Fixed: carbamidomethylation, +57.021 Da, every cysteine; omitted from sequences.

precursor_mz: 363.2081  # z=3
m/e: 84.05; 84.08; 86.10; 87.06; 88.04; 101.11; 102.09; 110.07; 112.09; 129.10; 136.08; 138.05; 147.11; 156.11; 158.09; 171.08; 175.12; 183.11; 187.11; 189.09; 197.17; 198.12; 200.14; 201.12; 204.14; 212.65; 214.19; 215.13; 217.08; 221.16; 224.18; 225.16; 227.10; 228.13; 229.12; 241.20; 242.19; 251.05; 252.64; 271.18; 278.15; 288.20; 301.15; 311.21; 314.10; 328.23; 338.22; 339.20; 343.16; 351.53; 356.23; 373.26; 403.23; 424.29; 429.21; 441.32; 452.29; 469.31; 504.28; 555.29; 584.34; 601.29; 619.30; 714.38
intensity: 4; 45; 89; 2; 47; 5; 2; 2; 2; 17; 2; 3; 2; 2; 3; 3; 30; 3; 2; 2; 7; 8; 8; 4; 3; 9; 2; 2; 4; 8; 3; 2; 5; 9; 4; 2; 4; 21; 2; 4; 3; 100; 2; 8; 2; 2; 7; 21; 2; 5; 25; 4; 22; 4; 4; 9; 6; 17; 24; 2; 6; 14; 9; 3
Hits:
1) KINIDTDIR (confidence 0.99)
Mods: none
Chemical formula: C46H82N14O16
Precursor mass error: -0.8 ppm
Matched intensity: 80%
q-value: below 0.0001
Protein's organism: Cupriavidus necator
Peak identities: immonium K-NH3 = 84.08, immonium L/I = 86.10, immonium N = 87.06, immonium D = 88.04, a1 = 101.11, immonium R-NH3 = 112.09, y1-NH3 = 158.09, y1 = 175.12, int DT-CO = 189.09, int IN-CO = 200.14, int ID-CO = 201.12, a2 = 214.19, int DT = 217.08, b2-H2O = 224.18, b2-NH3 = 225.16, int IN = 228.13, int ID = 229.12, b2 = 242.19, y4^2 = 252.64, y2-NH3 = 271.18, y2 = 288.20, y5-H2O^2 = 301.15, a3 = 328.23, b3-H2O = 338.22, b3-NH3 = 339.20, int NID = 343.16, b3 = 356.23, y3 = 403.23, a4 = 441.32, b4-NH3 = 452.29, b4 = 469.31, y4 = 504.28, b5 = 584.34, y5-H2O = 601.29, y5 = 619.30, y6-H2O = 714.38

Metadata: Sample: Cupriavidus necator H16. The protease here was trypsin. Setup: Q Exactive HF, HCD.